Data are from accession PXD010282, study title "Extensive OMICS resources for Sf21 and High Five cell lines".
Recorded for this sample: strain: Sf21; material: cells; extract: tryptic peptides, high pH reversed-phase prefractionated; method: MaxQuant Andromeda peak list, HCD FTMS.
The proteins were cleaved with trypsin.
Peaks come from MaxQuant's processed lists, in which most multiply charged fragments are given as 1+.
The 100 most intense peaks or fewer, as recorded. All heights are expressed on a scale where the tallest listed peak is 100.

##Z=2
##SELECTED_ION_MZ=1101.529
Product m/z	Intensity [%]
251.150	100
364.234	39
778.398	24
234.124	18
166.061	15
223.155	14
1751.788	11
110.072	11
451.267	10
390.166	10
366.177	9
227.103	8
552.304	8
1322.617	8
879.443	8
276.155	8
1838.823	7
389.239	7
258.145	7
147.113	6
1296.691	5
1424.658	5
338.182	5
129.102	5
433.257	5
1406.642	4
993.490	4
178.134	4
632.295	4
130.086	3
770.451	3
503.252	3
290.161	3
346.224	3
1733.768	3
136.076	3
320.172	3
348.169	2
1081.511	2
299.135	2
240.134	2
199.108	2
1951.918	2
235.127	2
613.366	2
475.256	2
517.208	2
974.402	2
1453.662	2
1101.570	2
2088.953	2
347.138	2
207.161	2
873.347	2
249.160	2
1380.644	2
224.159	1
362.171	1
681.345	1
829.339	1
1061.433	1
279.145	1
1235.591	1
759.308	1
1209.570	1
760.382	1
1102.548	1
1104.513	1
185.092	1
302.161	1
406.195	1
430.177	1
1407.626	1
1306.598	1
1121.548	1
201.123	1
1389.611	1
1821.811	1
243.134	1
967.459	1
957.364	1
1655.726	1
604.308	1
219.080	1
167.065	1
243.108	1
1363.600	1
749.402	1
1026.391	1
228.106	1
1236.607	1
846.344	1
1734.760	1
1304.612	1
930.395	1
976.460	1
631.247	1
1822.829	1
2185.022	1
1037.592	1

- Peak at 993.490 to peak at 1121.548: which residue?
  A residue mass of 128.059, that of glutamine (Q), matches the observed gap of 128.058.

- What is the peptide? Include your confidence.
  LHISPSNMSNQNTPEYLEK, probability 99%

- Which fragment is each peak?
  147.11 y1+
276.16 y2+
389.24 y3+
552.30 y4+
681.35 y5+
778.40 y6+
879.44 y7+
993.49 y8+
1121.55 y9+
1235.59 y10+
1322.62 y11+
1453.66 y12+
1751.79 y15+
1838.82 y16+
1951.92 y17+
976.46 y17++
2088.95 y18+
251.15 b2+
364.23 b3+
451.27 b4+
967.46 b9+
1081.51 b10+
1209.57 b11+
1424.66 b13+
129.10 y1-H2O+
130.09 y1-NH3+
258.15 y2-H2O+
760.38 y6-H2O+
1104.51 y9-NH3+
1304.61 y11-H2O+
1733.77 y15-H2O+
1821.81 y16-NH3+
346.22 b3-H2O+
433.26 b4-H2O+
1406.64 b13-H2O+
1407.63 b13-NH3+
223.16 a2+
185.09 internal-SP
199.11 internal-TP
201.12 internal-IS
219.08 internal-MS
227.10 internal-PE
243.11 internal-NQ
243.13 internal-LE
299.14 internal-PSN
320.17 internal-HIS-H2O
338.18 internal-HIS
390.17 internal-PEY
406.20 internal-EYL
430.18 internal-PSNM
503.25 internal-PEYL
517.21 internal-PSNMS
631.25 internal-PSNMSN
632.30 internal-PEYLE
110.07 Imm-H
136.08 Imm-Y
224.16 a2+ isotope
228.11 internal-PE isotope
1734.76 y15-H2O+ isotope
1822.83 y16-NH3+ isotope

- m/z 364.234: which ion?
  m/z 364.234, ion b3+, the first 3 residues (LHI), charge 1+.